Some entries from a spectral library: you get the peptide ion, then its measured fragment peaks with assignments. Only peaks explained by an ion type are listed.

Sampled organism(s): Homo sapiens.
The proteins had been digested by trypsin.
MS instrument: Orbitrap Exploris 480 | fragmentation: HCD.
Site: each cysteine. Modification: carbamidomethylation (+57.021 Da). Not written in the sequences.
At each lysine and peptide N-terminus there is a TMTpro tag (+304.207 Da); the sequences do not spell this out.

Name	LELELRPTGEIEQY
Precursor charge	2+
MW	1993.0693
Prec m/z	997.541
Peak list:
136.075   31.0 immonium Y
182.081   21.1 y1
292.128   35.1 y2-H2O
293.112   32.2 y2-NH3
305.214   60.1 cleaved tag
310.139   13.9 y2
385.171   32.4 internal-PTGE
390.303   38.4 a1
418.297   82.0 b1
547.340   61.9 b2
660.423   28.2 b3
721.910   28.7 b10++
789.466   69.9 b4
842.973   44.3 b12++
902.550   19.7 b5
907.003   19.3 b13++
936.428   30.7 y8
1041.623   46.5 b6-NH3
1205.613   73.2 y10
1206.617   100.0 y10 iso1
1334.652   15.2 y11
1335.656   23.5 y11 iso1
1442.817   17.8 b10
1443.812   23.8 b10 iso1
1447.737   27.0 y12
1576.784   26.3 y13
How sure: 0.99

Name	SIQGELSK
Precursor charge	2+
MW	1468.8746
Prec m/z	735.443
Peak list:
305.214   89.6 cleaved tag
392.246   82.5 b1
451.319   92.3 y1
477.334   17.0 a2
487.320   14.1 b2-H2O
505.330   49.6 b2
538.351   77.3 y2
633.388   57.8 b3
651.436   64.1 y3
690.407   15.1 b4
726.435   26.1 prec-H2O++
780.477   19.8 y4
791.458   21.3 a5
819.451   100.0 b5
837.498   79.3 y5
932.535   52.1 b6
948.528   11.3 y6-NH3
965.555   35.9 y6
1019.567   38.2 b7
1078.641   16.1 y7
How sure: 0.99

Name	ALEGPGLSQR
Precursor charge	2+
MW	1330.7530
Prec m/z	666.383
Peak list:
112.087   11.1 immonium R-NH3
157.108   10.5 y1-H2O
158.092   17.8 y1-NH3
175.119   99.5 y1
286.150   8.3 y2-NH3
303.177   8.2 y2
305.214   83.4 cleaved tag
348.255   11.4 a1
376.251   30.7 b1
489.334   22.5 b2
618.377   29.3 b3
640.338   10.1 y6-NH3
657.373   25.1 y6
675.397   24.6 b4
697.361   16.6 y7-NH3
714.388   100.0 y7
829.471   32.0 b6
843.427   13.3 y8
942.552   12.3 b7
956.514   19.2 y9
How sure: 0.99